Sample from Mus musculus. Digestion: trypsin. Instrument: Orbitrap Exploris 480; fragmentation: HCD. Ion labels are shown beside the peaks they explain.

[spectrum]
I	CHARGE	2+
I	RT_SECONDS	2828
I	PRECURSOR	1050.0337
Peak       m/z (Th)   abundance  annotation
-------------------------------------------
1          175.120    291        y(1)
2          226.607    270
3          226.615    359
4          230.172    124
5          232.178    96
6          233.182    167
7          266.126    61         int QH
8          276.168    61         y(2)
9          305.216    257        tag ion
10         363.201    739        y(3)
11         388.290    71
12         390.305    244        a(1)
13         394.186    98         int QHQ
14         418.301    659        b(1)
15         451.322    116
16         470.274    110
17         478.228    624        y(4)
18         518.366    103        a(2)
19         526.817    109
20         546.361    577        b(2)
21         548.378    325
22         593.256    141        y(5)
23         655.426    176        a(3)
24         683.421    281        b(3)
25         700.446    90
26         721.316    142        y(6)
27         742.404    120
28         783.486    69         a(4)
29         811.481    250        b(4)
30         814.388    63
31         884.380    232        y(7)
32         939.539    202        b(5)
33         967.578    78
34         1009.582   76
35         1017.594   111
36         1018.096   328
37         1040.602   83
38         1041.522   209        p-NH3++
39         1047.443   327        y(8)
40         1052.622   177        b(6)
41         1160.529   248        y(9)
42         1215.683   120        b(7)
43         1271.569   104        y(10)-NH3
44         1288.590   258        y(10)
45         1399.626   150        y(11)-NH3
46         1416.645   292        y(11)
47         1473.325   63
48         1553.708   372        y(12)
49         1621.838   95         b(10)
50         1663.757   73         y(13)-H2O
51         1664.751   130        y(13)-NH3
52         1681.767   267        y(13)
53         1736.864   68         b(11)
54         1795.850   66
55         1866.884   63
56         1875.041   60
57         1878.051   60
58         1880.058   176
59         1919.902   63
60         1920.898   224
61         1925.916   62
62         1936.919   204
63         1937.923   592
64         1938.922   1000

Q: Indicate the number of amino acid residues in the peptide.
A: The peptide is 14 residues long.

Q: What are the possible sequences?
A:
- [+304.2071]-LQHQQLYYQDDSTR (confidence 0.99)

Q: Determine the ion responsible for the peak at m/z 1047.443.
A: That's y(8) at m/z 1047.443, in other words the last 8 residues (YYQDDSTR), charge 1+.